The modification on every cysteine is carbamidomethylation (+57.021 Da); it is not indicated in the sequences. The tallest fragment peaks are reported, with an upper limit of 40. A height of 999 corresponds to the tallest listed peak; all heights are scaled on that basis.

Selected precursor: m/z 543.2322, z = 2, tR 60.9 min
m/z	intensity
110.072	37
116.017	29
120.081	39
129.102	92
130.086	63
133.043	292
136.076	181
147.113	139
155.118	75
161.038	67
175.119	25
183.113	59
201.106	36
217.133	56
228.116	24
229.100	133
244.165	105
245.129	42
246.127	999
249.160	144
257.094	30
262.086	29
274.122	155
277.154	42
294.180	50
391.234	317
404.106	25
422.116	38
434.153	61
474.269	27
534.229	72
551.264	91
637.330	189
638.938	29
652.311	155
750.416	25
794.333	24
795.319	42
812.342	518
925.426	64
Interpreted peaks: immonium F 120.081 | y1-18 129.102 | y1-17 130.086 | a1 133.043 | y1 147.113 | PF-28 internal 217.133 | PF internal 245.129 | a2 246.127 | CT internal 262.086 | b2 274.122 | y2-17 277.154 | y2 294.180 | y3 391.234 | CTC-18 internal 404.106 | CTC internal 422.116 | b3 434.153 | prec-18^2+ 534.229 | y4 551.264 | y5 652.311 | y6-18 794.333 | y6-17 795.319 | y6 812.342 | y7 925.426
Ranked matches:
1) CLCTCPFK [high]
Molecular formula: C45H72N12O13S3
Precursor mass error: -0.5 ppm
Matched intensity: 74%
Cleavages seen: 7 of 7
Protein: Complement component C9 (C9, F7GRY2)
Neutral mass: 1084.450 Da
Order not fixed by the main ion series: none

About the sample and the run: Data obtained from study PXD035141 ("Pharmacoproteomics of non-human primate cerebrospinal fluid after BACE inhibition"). The sample originates from Macaca mulatta. Conditions of this sample: material: cerebrospinal fluid. Protease used: trypsin. Fragmentation was carried out by HCD, with Q Exactive as the instrument.